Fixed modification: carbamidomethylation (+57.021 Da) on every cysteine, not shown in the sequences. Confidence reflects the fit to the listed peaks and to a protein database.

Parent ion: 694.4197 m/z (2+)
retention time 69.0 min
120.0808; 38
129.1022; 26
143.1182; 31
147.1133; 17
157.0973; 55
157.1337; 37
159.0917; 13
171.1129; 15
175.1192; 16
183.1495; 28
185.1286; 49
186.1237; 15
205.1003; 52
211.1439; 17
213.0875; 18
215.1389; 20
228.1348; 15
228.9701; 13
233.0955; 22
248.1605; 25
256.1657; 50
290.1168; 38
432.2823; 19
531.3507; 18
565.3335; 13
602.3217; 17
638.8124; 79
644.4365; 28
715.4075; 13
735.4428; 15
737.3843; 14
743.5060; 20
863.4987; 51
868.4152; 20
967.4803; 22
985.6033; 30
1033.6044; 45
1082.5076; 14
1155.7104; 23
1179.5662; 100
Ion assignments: y1+ +K at 147.1133, y5+ at 565.3335, y7+ +GI at 735.4428, y9+ +GA at 863.4987, y11+ +GI at 1033.6044, b2+ +AL at 185.1286, b3+ +A at 256.1657, y1-H2O+ at 129.1022, a2+ at 157.1337, internal-AVG at 228.1348, immonium F at 120.0808
Peptide: ALAVGIGAGIGTIFK
Est. probability: 99%
Theoretical neutral mass: 1386.8235 Da
Share of listed intensity explained: 31%
Bond coverage: 7 of 14
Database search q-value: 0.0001
Precursor neutral mass: 1386.825 Da
Probable second peptide in the scan: TMGLNQVIVAITK [z=2] - b2+ at 233.0955, y2+ at 248.1605, b3+ at 290.1168, y4+ at 432.2823, y5+ at 531.3507, y6+ at 644.4365, y7+ at 743.5060, y9+ at 985.6033, y11+ at 1155.7104

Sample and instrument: The sample: organism: Metallosphaera javensis; material: whole cells; treatment: none (host monoculture). enzyme=trypsin. Mass spectrometer Orbitrap Exploris 480, fragmentation HCD.